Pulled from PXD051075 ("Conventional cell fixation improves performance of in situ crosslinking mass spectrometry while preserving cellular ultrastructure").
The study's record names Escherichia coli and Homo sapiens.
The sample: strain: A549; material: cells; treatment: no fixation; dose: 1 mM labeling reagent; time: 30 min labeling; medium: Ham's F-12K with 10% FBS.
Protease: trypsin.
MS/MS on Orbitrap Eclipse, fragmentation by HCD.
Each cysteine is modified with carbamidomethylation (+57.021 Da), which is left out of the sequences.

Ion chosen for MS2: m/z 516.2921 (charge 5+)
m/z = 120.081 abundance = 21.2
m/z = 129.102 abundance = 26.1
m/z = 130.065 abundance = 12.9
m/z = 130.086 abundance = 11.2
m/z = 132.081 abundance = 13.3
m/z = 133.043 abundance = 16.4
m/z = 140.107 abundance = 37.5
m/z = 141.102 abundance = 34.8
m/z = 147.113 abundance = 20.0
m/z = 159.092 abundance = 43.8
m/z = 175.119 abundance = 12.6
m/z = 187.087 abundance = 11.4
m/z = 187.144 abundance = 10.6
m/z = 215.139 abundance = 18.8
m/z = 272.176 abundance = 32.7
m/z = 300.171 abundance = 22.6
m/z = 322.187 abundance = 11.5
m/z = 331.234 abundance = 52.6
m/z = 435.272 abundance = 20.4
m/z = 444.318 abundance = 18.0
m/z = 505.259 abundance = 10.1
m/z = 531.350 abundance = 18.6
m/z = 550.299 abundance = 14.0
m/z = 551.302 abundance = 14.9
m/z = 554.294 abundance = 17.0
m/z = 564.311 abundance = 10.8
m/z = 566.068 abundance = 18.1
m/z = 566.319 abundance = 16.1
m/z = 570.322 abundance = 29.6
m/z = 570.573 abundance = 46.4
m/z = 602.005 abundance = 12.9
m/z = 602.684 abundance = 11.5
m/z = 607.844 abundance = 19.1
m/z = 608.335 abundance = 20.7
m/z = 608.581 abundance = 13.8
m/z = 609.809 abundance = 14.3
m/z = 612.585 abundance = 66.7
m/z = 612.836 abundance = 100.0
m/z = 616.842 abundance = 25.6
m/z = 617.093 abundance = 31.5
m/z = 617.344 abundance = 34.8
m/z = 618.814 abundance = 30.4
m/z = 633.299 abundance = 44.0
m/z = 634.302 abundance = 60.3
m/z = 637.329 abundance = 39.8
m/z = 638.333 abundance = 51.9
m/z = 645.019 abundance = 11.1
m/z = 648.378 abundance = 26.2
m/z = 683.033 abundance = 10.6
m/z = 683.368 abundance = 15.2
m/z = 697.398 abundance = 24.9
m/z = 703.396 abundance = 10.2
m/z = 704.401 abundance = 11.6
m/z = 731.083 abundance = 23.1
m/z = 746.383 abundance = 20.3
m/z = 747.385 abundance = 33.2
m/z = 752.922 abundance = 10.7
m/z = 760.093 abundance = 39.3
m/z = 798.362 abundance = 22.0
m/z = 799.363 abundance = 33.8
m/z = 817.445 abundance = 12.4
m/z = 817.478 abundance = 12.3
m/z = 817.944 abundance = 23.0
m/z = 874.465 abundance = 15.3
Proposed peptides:
1) LWSTFHRPELVRPALENSLK[Propionyl]K | 90%
Modified residues: propionylation on K20; Elemental formula: C119H189N33O31; Calculated mass: 2576.4227 Da; Backbone bonds with an ion: 11 of 20; Taxon: Homo sapiens
Explained peaks: 147.113 y1; 331.234 y2; 444.318 y3; 531.350 y4; 648.378 y16+++; 697.398 y17+++; 731.083 y18+++; 760.093 y19+++; 300.171 b2; 564.311 b14+++; 602.005 b15+++; 645.019 b16+++; 683.033 b17+++; 129.102 y1-H2O; 130.086 y1-NH3; 272.176 a2; 120.081 F immonium; 159.092 W immonium; 683.368 b17+++ iso1